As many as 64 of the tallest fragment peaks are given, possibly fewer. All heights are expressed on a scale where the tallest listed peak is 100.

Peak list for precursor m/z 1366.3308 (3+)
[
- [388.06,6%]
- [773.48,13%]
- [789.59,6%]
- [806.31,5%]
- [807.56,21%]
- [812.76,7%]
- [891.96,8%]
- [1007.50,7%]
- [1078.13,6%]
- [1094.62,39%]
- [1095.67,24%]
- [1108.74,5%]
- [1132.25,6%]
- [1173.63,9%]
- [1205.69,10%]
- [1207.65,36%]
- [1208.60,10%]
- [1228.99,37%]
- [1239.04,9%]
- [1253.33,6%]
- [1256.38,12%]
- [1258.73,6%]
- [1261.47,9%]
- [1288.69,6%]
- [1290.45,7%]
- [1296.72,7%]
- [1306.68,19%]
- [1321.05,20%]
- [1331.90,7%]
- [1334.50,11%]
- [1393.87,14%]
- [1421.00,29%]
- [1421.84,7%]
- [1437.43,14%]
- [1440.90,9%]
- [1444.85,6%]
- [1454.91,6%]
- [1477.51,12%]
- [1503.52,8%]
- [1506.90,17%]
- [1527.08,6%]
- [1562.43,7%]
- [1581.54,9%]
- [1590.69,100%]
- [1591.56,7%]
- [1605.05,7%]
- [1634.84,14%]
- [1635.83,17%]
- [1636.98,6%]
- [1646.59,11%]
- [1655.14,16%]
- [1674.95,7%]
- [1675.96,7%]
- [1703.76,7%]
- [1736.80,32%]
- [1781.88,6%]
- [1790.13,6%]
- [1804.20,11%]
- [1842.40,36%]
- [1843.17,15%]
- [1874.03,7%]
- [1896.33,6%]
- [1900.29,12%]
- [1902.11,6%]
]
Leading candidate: ISVDPDYEPEISIEDSK[Label:13C(6)15N(2)]NYIFGALSVLGDDYTNMLR[Label:13C(6)15N(4)] (very likely, 90%)
Modified residues: a heavy SILAC label on K17 and a heavy SILAC label on R36; Molecular formula: C169[13C]12H276N36[15N]6O63S; Precursor mass error: +1.9 ppm; From protein: Oligopeptidase F (pepF, A0A0H3KGB8); Precursor neutral mass: 4095.971 Da; Residues whose order the peaks leave open: I1-I11, S12-I20, G22-A23, G28-D30, Y31-R36
Fragment assignments: y6 at 807.56, y9 at 1094.62, y10 at 1207.65, y11 at 1306.68, y12 at 1393.87, y13 at 1506.90, y15 at 1634.84, y16 at 1781.88, b11 at 1258.73, y11-H2O at 1288.69, b7-NH3 at 773.48, b13-H2O at 1440.90, a15 at 1674.95, y9 13C at 1095.67, y10 13C at 1208.60, y15 13C at 1635.83

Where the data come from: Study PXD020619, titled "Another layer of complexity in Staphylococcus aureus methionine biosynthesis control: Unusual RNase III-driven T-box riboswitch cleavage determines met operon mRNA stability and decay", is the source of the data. Sample species: Staphylococcus aureus subsp. aureus str. Newman. Proteins were subjected to digestion with trypsin. Fragmentation: CID. Fragment m/z values are accurate only to about 0.5.